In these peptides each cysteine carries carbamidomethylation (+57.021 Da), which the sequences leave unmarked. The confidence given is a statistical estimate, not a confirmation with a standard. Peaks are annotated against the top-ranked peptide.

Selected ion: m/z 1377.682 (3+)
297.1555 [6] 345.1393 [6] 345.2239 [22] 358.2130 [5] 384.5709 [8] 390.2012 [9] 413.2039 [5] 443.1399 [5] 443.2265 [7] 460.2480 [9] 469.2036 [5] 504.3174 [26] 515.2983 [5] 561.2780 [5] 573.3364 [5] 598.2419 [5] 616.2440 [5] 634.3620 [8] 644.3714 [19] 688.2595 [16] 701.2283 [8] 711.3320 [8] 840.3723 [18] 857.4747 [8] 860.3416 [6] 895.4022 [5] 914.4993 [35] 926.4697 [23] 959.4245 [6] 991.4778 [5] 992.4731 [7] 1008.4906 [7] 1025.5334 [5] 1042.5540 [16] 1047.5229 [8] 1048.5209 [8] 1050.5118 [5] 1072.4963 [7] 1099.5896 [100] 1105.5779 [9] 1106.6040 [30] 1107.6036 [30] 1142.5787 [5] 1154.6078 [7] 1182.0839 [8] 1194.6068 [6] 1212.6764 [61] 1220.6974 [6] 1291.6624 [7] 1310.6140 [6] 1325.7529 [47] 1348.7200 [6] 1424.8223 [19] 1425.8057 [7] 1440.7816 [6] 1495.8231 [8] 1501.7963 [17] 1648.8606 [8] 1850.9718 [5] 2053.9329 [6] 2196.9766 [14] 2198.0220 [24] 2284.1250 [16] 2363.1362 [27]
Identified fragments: 345.2239 -> y3 | 460.2480 -> y4 | 573.3364 -> y5 | 644.3714 -> y6 | 857.4747 -> y8 | 914.4993 -> y9 | 1042.5540 -> y10 | 1099.5896 -> y11 | 1212.6764 -> y12 | 1325.7529 -> y13 | 1424.8223 -> y14 | 2284.1250 -> y22 | 1142.5787 -> y22^2+ | 561.2780 -> b5 | 895.4022 -> b8 | 1008.4906 -> b9 | 443.2265 -> y4-17 | 1025.5334 -> y10-17 | 991.4778 -> b9-17 | 413.2039 -> int. PDLS | 469.2036 -> int. PENQ | 598.2419 -> int. PENQE | 688.2595 -> int. PDLSCD | 711.3320 -> int. PENQEL
Interpretation: AFVGWYNGLPENQELEPDLSCDTAVILGQGNVALDVAR (prob. 90%)
Mods: only the fixed ones
Formula: C182H280N48O60S
Explained intensity: 51%
Bond coverage: 15 of 37
Protein's organism: Homo sapiens
Order taken from the database: A1-W5, Y6-G8, P10-E16, P17-A24, N31-V32, V36-R38

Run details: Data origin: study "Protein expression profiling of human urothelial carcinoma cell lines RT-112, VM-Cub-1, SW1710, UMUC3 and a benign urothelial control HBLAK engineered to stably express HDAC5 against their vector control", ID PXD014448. Biological source: Homo sapiens. Sample details: strain: RT-112; material: cultured cells; genotype: empty vector control; health: urothelial carcinoma; medium: DMEM GlutaMAX with 10% fetal calf serum. Protein cleavage by trypsin. Instrument: Q Exactive (fragmentation by HCD).